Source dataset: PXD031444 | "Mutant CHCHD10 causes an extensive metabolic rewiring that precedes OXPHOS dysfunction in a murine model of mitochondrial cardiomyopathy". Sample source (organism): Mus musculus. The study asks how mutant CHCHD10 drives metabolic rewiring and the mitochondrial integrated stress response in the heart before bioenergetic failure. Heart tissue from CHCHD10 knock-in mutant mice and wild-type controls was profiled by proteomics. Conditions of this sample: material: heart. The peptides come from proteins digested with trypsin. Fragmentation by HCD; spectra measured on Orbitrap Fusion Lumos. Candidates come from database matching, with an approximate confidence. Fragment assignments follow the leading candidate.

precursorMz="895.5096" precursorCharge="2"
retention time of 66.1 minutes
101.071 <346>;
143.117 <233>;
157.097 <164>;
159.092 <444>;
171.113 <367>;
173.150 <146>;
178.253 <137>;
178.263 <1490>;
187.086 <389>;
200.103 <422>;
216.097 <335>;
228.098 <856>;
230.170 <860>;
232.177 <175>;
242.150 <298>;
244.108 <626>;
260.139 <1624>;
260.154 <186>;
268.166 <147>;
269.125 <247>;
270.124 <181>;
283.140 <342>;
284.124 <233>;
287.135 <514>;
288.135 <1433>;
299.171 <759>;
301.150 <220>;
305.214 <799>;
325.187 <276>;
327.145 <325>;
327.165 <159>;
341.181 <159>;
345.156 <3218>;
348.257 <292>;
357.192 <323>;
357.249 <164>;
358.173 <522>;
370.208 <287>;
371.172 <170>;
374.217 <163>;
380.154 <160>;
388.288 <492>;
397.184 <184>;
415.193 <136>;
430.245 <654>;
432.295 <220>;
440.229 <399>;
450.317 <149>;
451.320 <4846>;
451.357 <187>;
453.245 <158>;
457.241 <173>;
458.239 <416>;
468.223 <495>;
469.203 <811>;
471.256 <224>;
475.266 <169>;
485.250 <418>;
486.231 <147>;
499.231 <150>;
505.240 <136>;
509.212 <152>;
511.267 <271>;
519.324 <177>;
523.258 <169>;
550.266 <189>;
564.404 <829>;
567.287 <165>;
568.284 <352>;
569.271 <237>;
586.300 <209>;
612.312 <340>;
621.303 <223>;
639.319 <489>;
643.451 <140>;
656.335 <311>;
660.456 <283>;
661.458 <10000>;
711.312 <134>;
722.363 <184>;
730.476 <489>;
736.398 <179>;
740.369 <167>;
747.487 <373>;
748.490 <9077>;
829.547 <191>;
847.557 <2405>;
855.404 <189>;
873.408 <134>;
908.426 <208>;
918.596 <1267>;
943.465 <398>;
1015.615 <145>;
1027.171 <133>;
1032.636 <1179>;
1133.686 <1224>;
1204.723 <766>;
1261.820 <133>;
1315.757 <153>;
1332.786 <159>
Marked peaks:
  451.320 y1
  564.404 y2
  661.458 y3
  748.490 y4
  847.557 y5
  918.596 y6
  1032.636 y7
  1133.686 y8
  1204.723 y9
  1332.786 y10
  288.135 b2
  345.156 b3
  458.239 b4
  586.300 b5
  943.465 b9
  643.451 y3-H2O
  730.476 y4-H2O
  829.547 y5-H2O
  1015.615 y7-NH3
  1315.757 y10-NH3
  270.124 b2-H2O
  327.145 b3-H2O
  440.229 b4-H2O
  568.284 b5-H2O
  569.271 b5-NH3
  639.319 b6-H2O
  740.369 b7-H2O
  855.404 b8-NH3
  260.139 a2
  430.245 a4
  143.117 int(GL-CO)
  171.113 int(GL)
  200.103 int(QA)
  216.097 int(TN)
  242.150 int(LQ)
  244.108 int(WG)
  269.125 int(ATN-H2O)
  283.140 int(QAT-H2O)
  287.135 int(ATN)
  299.171 int(GLQ)
  301.150 int(QAT)
  357.192 int(WGL)
  358.173 int(ATNA)
  370.208 int(GLQA)
  415.193 int(QATN)
  485.250 int(WGLQ)
  101.071 Q immonium
  159.092 W immonium
  305.214 cleaved tag
Peptide matches:
1) TWGLQATNAVSPLK[+304.2071] (high)
Formula: C75[13C]7H133N19[15N]2O23
Monoisotopic mass: 1789.0059 Da
Explained intensity: 79%
Backbone bonds with an ion: 12 of 13
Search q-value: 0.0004
Protein's organism: Mus musculus
Precursor neutral mass: 1789.005 Da
Stretches of unproven order: T1-W2